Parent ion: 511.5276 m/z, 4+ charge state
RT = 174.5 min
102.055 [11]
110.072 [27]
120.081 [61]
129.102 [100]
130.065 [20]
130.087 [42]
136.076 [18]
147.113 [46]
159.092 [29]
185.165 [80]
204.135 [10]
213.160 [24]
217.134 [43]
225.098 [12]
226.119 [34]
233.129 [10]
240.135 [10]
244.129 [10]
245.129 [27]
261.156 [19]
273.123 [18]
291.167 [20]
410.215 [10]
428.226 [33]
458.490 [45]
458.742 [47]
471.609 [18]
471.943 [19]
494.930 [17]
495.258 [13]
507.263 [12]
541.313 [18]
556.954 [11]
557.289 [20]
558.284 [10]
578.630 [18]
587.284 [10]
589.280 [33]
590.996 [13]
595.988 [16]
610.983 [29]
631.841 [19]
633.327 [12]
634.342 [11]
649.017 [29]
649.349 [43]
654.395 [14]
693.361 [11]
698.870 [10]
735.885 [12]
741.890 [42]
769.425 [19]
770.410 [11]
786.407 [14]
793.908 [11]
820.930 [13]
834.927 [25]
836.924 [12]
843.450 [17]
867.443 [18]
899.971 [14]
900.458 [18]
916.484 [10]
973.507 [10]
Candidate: VLPFEKINEGFDLLHSGK, probability 0.99
Formula: C95H147N23O27 | Calculated mass: 2042.0837 Da | Precursor error: -1.2 ppm | Explained intensity: 49% | Bonds covered: 12 of 17
Annotated peaks: Imm-E 102.055; Imm-H 110.072; Imm-F 120.081; y1-H2O 129.102; y1-NH3 130.087; y1 147.113; a2 185.165; y2 204.135; b2 213.160; y3 291.167; y4-H2O 410.215; y4 428.226; y16++++ 458.490; y8++ 458.742; precursor-NH3++++ 507.263; y5 541.313; y15+++ 578.630; y16+++ 610.983; y6 654.395; y7 769.425; y14++ 793.908; y15++ 867.443; y8 916.484; y9 973.507

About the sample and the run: The sample is from Homo sapiens. Experimental condition: method: Q Exactive, LC-MS/MS. Fragmented by HCD.